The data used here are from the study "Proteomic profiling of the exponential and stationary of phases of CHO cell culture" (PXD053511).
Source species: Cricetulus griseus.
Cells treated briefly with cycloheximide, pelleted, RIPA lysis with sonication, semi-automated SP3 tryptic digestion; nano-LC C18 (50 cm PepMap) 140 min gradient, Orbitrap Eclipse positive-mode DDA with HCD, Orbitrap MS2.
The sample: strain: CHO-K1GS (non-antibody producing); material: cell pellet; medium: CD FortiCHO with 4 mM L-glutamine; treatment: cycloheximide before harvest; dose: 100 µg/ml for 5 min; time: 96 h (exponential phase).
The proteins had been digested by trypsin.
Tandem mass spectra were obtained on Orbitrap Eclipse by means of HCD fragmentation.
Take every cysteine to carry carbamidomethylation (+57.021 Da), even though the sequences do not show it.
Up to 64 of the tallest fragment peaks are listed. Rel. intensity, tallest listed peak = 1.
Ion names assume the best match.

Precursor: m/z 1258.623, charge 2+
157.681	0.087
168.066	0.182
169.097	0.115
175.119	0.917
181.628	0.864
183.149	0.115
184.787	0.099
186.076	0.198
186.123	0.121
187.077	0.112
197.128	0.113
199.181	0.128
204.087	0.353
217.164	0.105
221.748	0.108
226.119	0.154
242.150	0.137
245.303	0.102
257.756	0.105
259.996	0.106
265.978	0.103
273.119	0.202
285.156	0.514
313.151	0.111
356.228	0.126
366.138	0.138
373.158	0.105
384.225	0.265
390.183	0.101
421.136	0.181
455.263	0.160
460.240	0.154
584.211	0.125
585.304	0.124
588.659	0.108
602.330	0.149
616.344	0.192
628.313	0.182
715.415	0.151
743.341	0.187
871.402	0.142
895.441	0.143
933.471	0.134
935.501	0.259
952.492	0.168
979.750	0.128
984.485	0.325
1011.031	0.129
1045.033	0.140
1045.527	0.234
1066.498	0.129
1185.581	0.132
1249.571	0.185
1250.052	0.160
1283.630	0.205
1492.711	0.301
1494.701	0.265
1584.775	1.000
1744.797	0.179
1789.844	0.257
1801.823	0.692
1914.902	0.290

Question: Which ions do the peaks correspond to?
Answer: 1584.775 is y14, 1801.823 is y16, 285.156 is b3, 984.485 is y8, 1914.902 is y17, 384.225 is b4, 1283.630 is y11, 743.341 is y6, 1744.797 is y15, 455.263 is b5, 715.415 is b7, 602.330 is b6, 871.402 is y7, 356.228 is a4, 585.304 is b6-17, 390.183 is y3-18

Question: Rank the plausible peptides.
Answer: AVNVAFLGCPGFAEVLQTFSTCK
Match confidence: confident

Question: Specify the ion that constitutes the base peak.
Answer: The ion y14 accounts for m/z 1584.775: the last 14 residues (PGFAEVLQTFSTCK), charge 1+.